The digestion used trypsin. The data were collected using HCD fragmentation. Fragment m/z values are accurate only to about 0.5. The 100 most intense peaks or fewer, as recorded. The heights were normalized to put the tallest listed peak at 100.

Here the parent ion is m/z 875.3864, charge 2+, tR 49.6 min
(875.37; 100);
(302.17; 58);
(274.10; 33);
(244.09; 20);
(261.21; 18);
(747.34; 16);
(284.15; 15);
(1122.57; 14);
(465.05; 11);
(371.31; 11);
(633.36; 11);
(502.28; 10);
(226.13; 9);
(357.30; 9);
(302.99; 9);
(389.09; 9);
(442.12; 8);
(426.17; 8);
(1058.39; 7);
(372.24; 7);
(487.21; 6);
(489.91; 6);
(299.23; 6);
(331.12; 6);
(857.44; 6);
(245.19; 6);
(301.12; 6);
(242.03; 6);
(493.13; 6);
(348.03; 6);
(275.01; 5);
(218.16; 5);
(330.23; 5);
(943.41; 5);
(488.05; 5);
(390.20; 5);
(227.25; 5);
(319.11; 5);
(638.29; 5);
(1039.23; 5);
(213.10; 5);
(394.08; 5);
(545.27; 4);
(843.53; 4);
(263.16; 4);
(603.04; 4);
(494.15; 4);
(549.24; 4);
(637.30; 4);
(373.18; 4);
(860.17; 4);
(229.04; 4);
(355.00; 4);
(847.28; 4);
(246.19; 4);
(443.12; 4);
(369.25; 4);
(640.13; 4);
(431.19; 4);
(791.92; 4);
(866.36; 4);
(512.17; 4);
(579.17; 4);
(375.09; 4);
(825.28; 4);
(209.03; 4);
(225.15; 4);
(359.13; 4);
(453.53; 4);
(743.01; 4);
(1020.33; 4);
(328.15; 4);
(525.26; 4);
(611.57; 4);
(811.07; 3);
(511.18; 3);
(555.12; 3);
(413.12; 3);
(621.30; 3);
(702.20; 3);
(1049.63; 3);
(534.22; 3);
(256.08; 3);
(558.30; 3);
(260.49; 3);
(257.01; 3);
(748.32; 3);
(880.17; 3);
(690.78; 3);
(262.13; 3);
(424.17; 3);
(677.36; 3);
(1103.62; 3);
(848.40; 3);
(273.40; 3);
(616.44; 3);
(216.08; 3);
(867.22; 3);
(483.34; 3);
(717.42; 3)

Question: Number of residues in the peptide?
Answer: The peptide has 13 residues.

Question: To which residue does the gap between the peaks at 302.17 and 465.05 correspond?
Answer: The observed gap, 162.88, agrees with the residue mass of tyrosine (Y), 163.06.

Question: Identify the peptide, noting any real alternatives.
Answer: DWYYDM(+15.99)LNMLQNK (0.99)

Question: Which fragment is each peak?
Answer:
y2 261.21
y3 389.09
y4 502.28
y5 633.36
y6 747.34
y9 1122.57
b2 302.17
b3 465.05
y2-NH3 244.09
y3-H2O 371.31
y7-NH3 843.53
b2-H2O 284.15
a2 274.10
y6 isotope 748.32